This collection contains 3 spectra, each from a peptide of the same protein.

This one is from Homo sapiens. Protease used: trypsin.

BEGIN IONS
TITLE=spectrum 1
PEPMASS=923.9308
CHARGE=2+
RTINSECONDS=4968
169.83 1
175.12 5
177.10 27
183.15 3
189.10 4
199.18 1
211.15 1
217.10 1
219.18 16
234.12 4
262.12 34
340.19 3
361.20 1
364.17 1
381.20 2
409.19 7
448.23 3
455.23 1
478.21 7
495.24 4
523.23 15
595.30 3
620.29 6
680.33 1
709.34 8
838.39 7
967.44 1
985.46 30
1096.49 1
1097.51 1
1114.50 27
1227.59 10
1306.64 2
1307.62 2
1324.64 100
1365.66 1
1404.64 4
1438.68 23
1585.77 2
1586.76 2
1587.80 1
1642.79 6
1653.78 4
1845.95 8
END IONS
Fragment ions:
175.12 → y1
361.20 → y2
448.23 → y3
595.30 → y4
709.34 → y5
838.39 → y6
985.46 → y7
1114.50 → y8
1227.59 → y9
1324.64 → y10
1438.68 → y11
1642.79 → y13
262.12 → b2
409.19 → b3
523.23 → b4
620.29 → b5
967.44 → y7-H2O
1096.49 → y8-H2O
1306.64 → y10-H2O
1307.62 → y10-NH3
177.10 → a1
234.12 → a2
381.20 → a3
495.24 → a4
183.15 → internal PL-CO
211.15 → internal PL
340.19 → internal PLE
Matches:
1. (cam)-FGFNPLEFENFSWR (prob. 0.90)

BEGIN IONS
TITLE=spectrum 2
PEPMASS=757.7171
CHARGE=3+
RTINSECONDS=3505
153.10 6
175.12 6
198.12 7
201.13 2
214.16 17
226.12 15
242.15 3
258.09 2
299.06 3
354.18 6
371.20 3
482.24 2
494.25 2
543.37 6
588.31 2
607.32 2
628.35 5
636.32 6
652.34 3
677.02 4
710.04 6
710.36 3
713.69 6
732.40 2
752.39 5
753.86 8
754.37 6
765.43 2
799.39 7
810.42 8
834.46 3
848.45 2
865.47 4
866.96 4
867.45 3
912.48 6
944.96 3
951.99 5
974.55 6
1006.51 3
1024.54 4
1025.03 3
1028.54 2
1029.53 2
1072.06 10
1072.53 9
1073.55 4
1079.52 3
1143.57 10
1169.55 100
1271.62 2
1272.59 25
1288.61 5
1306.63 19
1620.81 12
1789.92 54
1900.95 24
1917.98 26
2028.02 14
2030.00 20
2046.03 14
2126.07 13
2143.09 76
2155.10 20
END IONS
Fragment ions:
175.12 → y1
636.32 → y5
799.39 → y6
912.48 → y7
1169.55 → y9
1306.63 → y10
710.36 → y11^2
753.86 → y12^2
810.42 → y13^2
866.96 → y14^2
1789.92 → y15
1917.98 → y16
2046.03 → y17
2143.09 → y18
1072.06 → y18^2
226.12 → b2
354.18 → b3
482.24 → b4
652.34 → b6
765.43 → b7
1288.61 → y10-H2O
1900.95 → y16-NH3
2028.02 → y17-H2O
2126.07 → y18-NH3
834.46 → b8-H2O
198.12 → a2
201.13 → internal LS
258.09 → internal PC(cam)
Matches:
1. (cam)-APQQGLLSLHPC(cam)LYSTLC(cam)R (prob. 0.85)

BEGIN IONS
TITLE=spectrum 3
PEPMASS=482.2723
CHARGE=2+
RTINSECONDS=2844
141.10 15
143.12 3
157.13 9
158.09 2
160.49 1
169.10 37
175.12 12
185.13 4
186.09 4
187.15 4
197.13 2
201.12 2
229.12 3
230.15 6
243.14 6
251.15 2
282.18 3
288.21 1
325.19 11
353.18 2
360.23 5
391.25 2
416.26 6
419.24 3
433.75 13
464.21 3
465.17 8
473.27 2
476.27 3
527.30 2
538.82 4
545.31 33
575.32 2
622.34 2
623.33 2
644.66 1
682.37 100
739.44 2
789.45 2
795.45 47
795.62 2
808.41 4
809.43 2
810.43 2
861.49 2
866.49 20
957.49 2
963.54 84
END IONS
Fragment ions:
175.12 → y1
288.21 → y2
416.26 → y3
545.31 → y4
682.37 → y5
795.45 → y6
866.49 → y7
433.75 → y7^2
169.10 → b2
282.18 → b3
419.24 → b4
158.09 → y1-NH3
527.30 → y4-H2O
141.10 → a2
391.25 → a4
473.27 → precursor-H2O^2
963.54 → precursor
157.13 → internal AI-CO
185.13 → internal AI
251.15 → internal IH
Matches:
1. PAIHEQLR (prob. 0.99)

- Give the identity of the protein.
  Laminin subunit alpha-5 (LAMA5, O15230).